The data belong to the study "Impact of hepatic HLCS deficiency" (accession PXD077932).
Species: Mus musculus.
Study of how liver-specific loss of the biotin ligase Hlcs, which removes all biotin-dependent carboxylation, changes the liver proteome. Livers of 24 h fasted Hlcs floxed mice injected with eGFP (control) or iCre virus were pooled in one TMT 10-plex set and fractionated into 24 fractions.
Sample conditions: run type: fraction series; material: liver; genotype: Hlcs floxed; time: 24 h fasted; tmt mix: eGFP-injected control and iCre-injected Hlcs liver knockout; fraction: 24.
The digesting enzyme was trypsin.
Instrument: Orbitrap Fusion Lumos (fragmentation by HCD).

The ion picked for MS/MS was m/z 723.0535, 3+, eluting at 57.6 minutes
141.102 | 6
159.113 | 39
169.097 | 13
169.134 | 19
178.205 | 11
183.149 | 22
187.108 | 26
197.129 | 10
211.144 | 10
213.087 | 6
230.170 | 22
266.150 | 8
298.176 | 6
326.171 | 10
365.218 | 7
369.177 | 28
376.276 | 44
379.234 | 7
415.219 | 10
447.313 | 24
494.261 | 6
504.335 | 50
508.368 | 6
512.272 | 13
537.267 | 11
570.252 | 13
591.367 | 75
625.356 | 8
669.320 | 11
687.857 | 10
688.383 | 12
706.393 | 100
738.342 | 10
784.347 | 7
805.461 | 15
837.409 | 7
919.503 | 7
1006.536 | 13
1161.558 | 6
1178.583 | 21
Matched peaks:
ion	m/z
y1	376.276
y2	447.313
y3	504.335
y4	591.367
y5	706.393
y6	805.461
y7	919.503
y8	1006.536
y10	1178.583
y12^2+	687.857
b2	187.108
b4	415.219
b5	512.272
b6	625.356
y5-18	688.383
y10-17	1161.558
b2-18	169.097
b5-18	494.261
a2	159.113
int(PV-28)	169.134
int(PI-28)	183.149
int(PV)	197.129
int(PI)	211.144
int(DP)	213.087
int(PAP)	266.150
int(IDP)	326.171
int(PAPV)	365.218
int(PVGD)	369.177
int(PIPA)	379.234
int(PAPVGD)	537.267
int(PVGDSN)	570.252
intact tag	230.170
Top hit: SVIDPIPAPVGDSNVDSGAK[TMT6plex]
Estimated confidence: 0.99
Runners-up: none in contention
Modified residues: a TMT 6/10/11-plex tag on K20 | Chemical formula: C91[13C]4H156N23[15N]O33 | Theoretical neutral mass: 2166.1371 Da | Mass error: +0.7 ppm | Share of listed intensity explained: 91% | Taxon: Mus musculus | Observed mass: 2166.139 Da